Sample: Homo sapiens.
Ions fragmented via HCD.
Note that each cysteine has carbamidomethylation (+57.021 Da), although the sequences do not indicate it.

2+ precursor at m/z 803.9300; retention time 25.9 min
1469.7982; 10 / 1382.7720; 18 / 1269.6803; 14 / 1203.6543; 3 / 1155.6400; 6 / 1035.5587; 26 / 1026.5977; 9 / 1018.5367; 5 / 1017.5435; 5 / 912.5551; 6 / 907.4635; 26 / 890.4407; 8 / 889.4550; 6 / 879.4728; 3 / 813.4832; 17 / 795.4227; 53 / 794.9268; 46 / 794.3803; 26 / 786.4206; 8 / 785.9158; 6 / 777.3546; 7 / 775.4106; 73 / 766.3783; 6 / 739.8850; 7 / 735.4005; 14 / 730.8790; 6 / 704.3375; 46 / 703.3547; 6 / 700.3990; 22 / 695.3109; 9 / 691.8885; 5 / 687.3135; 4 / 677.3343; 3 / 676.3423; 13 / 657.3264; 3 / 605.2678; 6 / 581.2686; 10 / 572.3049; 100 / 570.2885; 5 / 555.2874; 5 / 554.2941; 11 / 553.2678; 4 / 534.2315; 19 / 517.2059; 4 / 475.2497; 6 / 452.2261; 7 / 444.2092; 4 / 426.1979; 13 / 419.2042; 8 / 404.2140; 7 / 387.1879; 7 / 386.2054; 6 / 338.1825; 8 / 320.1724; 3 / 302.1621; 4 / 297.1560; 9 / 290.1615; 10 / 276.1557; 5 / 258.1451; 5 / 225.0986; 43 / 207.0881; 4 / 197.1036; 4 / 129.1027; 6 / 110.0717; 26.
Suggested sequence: HSLNENVLKPAQEK
Confidence: 0.99
Modified residues: none
Calculated monoisotopic mass: 1605.8475 Da
Precursor error: -1.3 ppm
Share of listed intensity explained: 73%
Bonds covered: 13 of 13
Ions assigned: y(2) (276.16) | y(3) (404.21) | y(4) (475.25) | y(5) (572.30) | y(6) (700.40) | y(7) (813.48) | y(8) (912.56) | y(9) (1026.60) | y(10) (1155.64) | y(11) (1269.68) | y(12) (1382.77) | y(12) 2+ (691.89) | y(13) (1469.80) | y(13) 2+ (735.40) | b(2) (225.10) | b(3) (338.18) | b(4) (452.23) | b(5) (581.27) | b(6) (695.31) | b(7) (794.38) | b(8) (907.46) | b(9) (1035.56) | b(11) (1203.65) | b(13) 2+ (730.88) | y(1)-H2O (129.10) | y(2)-H2O (258.15) | y(3)-H2O (386.21) | y(3)-NH3 (387.19) | y(5)-H2O (554.29) | b(2)-H2O (207.09) | b(3)-H2O (320.17) | b(7)-NH3 (777.35) | b(8)-H2O (889.46) | b(8)-NH3 (890.44) | b(9)-H2O (1017.54) | b(9)-NH3 (1018.54) | a(2) (197.10) | a(8) (879.47) | prec-H2O 2+ (794.93) | prec-NH3 2+ (795.42) | internal-PAQ (297.16) | internal-PAQE (426.20) | internal-SLNE (444.21) | immonium H (110.07)